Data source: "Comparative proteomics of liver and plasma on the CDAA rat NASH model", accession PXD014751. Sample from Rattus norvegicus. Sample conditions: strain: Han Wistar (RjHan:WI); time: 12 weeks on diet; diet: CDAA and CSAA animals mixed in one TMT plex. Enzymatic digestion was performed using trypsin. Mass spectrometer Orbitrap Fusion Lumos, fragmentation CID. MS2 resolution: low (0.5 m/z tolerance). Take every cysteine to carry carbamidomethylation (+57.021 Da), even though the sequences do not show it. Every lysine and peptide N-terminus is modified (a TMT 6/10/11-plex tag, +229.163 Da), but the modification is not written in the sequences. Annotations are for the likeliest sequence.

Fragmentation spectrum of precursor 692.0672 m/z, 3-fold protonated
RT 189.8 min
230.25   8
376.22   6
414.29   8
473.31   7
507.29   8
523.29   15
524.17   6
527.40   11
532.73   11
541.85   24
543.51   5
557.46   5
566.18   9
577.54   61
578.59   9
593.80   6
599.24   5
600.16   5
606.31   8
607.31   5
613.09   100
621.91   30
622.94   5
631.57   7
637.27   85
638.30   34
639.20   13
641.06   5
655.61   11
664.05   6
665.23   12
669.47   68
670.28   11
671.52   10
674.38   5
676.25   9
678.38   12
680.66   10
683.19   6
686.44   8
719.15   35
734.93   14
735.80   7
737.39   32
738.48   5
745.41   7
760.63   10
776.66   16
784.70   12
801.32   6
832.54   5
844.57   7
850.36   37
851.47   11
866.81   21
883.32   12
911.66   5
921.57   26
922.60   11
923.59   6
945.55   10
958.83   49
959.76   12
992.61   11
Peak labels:
523.29 → y2+ +KF
638.30 → y3+ +D
737.39 → y4+ +V
850.36 → y5+ +L
921.57 → y6+ +A
992.61 → y7+ +A
665.23 → y10++ +VTH
866.81 → y14++
745.41 → b5+
844.57 → b6+ +V
945.55 → b7+ +T
473.31 → b7++
541.85 → b8++ +H
577.54 → b9++ +A
613.09 → b10++ +A
669.47 → b11++ +L
719.15 → b12++ +V
776.66 → b13++ +D
637.27 → b14+++ +K
832.54 → y5-H2O+
532.73 → b8-H2O++
524.17 → y2+ 13C
639.20 → y3+ 13C
738.48 → y4+ 13C
851.47 → y5+ 13C
922.60 → y6+ 13C
Top hit: LSSLDVTHAALVDKF - 99%
Molecular formula: C89[13C]8H158N20[15N]2O27 | Explained intensity: 64% | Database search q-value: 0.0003 | Source protein: Glycine N-acyltransferase-like protein (Glyatl1, B1H250) | Precursor neutral mass: 2073.180 Da